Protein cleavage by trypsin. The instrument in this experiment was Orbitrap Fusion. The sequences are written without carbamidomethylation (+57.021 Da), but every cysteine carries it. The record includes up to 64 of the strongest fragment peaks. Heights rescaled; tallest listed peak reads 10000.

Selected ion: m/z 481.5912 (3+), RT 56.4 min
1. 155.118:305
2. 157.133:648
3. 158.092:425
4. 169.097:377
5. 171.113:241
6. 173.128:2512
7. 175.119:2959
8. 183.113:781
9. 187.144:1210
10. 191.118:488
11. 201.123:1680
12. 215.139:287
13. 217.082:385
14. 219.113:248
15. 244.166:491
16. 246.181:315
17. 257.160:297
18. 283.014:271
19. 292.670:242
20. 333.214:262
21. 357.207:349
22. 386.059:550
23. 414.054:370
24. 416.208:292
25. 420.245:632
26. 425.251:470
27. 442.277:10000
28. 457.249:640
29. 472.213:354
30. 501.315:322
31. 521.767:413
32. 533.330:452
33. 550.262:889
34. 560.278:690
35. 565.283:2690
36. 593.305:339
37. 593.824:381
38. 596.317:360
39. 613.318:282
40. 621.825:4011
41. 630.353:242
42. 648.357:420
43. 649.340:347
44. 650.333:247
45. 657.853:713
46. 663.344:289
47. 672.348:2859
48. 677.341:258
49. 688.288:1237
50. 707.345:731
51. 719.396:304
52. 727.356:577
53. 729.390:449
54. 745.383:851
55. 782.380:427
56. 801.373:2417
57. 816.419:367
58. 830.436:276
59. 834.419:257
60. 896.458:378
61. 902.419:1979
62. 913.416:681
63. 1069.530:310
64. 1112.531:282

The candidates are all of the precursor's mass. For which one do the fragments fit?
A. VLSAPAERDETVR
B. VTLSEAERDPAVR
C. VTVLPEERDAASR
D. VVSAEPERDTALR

Selected: B, VTLSEAERDPAVR.

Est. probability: 99%
Peak annotations:
y4	442.277
y11++	621.825
y1	175.119
y12++	672.348
y10++	565.283
a2	173.128
b2	201.123
int TL-CO	187.144
b2-H2O	183.113
y8++	457.249
y4-NH3	425.251
y1-NH3	158.092
y9++	521.767
int SE	217.082
y8-NH3	896.458
int PA	169.097
int AERD	472.213
y6++	357.207
y2-NH3	257.160
y12-H2O++	663.344
int TL	215.139
y10-NH3	1112.531
int AV	171.113
Probably co-isolated: MQRPVDADISSVK (3+, m/z 482.59): y2 246.181, y3 333.214, b3 416.208, y4 420.245, y5 533.330, y6 648.357, y7 719.396, b6 727.356, y8 834.419, b8 913.416